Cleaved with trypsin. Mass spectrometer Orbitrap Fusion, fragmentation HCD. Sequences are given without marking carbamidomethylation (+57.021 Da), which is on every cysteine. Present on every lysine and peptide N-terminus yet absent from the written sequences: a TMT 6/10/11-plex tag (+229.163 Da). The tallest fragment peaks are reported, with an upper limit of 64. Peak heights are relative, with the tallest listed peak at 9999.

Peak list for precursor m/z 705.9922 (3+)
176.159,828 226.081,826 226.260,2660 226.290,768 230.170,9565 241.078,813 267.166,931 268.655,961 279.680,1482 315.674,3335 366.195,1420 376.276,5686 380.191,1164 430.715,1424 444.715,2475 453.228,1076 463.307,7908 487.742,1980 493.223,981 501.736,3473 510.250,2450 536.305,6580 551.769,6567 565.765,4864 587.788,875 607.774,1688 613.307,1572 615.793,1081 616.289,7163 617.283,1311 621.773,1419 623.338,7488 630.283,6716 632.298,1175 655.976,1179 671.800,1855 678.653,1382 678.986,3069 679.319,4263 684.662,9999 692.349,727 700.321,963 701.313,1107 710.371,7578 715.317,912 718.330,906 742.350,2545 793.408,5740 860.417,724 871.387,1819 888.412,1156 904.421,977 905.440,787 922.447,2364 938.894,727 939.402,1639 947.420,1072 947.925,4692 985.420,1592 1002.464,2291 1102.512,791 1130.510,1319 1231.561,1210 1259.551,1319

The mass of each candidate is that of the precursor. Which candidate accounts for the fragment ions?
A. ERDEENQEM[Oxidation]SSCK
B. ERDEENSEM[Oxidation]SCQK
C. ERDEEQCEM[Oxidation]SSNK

A. Matched b and y ion counts: 15 for A, 7 for B and 5 for C.

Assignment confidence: near certain, 99%
Annotated peaks:
whole tag	230.17
y2^2+	268.66
b3^2+	315.67
y1	376.28
b4^2+	380.19
b5^2+	444.72
b6-NH3^2+	493.22
b6^2+	501.74
y2	536.31
b7^2+	565.77
b3-NH3	613.31
b8-NH3^2+	621.77
y3	623.34
b8^2+	630.28
p-CH4SO^3+	684.66
y4-H2O	692.35
p-NH3^3+	700.32
y4	710.37
b4-NH3	742.35
y5-CH4SO	793.41
b5-NH3	871.39
b5	888.41
y6-CH4SO	922.45
b6	1002.46
b7	1130.51
a8	1231.56
b8	1259.55